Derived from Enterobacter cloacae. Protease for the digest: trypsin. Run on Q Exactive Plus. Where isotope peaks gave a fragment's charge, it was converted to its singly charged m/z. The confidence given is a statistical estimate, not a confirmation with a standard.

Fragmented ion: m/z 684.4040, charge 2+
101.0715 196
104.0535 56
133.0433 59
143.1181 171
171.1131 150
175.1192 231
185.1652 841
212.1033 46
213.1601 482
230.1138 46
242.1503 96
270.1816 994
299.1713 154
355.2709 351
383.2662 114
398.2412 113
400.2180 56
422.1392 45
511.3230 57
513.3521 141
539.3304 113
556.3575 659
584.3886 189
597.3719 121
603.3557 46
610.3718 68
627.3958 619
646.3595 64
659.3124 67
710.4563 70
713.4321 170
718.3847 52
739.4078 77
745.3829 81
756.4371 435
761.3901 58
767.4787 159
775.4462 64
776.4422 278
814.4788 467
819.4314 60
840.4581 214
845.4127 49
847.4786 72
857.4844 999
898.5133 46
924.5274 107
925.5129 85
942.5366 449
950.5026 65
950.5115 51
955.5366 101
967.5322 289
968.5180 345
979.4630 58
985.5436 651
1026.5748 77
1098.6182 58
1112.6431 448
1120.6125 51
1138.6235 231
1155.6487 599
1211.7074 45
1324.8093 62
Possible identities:
1. IVGLQTEAPLK[+43.0058]R	0.90
Theoretical neutral mass: 1366.7932 Da
Intensity explained: 70%
Neutral mass: 1366.793 Da
Fragment assignments:
  101.0715 imm(Q)
  143.1181 internal GL-CO
  171.1131 internal GL
  175.1192 y1+
  185.1652 a2+
  212.1033 internal QT-H2O
  213.1601 b2+
  230.1138 internal QT
  242.1503 internal LQ
  270.1816 b3+
  299.1713 internal GLQ
  355.2709 a4+
  383.2662 b4+
  398.2412 internal VGLQ
  400.2180 internal GLQT
  511.3230 b5+
  539.3304 y4-NH3+
  556.3575 y4+
  610.3718 y5-NH3+
  627.3958 y5+
  739.4078 y6-NH3+
  756.4371 y6+
  840.4581 y7-NH3+
  857.4844 y7+
  967.5322 y8-H2O+
  968.5180 y8-NH3+
  985.5436 y8+
  1098.6182 y9+
  1138.6235 y10-NH3+
  1155.6487 y10+